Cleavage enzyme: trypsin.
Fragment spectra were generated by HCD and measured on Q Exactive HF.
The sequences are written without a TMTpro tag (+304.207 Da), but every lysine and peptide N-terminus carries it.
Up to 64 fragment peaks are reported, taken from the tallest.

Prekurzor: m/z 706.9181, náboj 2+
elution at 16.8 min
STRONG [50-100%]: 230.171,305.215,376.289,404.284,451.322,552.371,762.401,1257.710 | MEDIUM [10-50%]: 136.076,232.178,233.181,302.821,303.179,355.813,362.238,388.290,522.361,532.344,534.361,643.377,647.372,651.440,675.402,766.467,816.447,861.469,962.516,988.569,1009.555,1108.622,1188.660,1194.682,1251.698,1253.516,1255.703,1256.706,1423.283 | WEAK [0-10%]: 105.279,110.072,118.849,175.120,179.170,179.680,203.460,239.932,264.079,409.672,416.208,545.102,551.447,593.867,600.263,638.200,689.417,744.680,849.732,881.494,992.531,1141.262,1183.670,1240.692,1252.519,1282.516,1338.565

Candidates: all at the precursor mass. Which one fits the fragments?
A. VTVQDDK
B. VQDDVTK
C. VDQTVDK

Option B: VQDDVTK.

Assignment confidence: 99%
Labelled peaks:
305.215: whole tag
762.401: b4
451.322: y1
404.284: b1
376.289: a1
552.371: y2
861.469: b5
647.372: b3
651.440: y3
532.344: b2
766.467: y4
1009.555: y6
962.516: b6
534.361: y2-H2O
992.531: y6-NH3
881.494: y5